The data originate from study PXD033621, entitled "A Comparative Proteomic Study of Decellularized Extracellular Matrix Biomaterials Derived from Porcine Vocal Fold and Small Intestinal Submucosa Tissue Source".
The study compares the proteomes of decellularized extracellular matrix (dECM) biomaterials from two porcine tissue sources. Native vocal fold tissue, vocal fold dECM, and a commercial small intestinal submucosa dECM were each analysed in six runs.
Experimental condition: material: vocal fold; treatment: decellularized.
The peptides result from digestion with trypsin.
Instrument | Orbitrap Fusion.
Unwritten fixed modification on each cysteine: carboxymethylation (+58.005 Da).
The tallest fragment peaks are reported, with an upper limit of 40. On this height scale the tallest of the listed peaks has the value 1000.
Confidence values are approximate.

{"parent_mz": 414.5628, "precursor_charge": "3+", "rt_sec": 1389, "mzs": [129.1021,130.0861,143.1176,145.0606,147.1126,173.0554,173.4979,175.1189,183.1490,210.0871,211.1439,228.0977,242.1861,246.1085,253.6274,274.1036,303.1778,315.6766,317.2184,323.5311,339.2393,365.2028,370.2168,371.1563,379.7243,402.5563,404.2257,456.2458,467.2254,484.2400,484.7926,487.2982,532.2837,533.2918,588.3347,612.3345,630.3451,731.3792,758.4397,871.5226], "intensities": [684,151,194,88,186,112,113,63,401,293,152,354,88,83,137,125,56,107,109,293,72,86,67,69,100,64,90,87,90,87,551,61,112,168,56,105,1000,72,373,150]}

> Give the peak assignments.
129.1021 (y1-H2O) | 130.0861 (y1-NH3) | 145.0606 (a2) | 147.1126 (y1) | 173.0554 (b2) | 183.1490 (internal PL-CO) | 211.1439 (internal PL) | 242.1861 (y2-H2O) | 246.1085 (a3) | 274.1036 (b3) | 315.6766 (y6 2+) | 317.2184 (y3) | 323.5311 (y9 3+) | 339.2393 (internal PLK) | 371.1563 (b4) | 379.7243 (y7 2+) | 456.2458 (a5) | 484.2400 (b5) | 484.7926 (y9 2+) | 533.2918 (y5) | 612.3345 (b6) | 630.3451 (y6) | 758.4397 (y7) | 871.5226 (y8)

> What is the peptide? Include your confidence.
1. DGTPLKPSEGIK (confidence 0.99)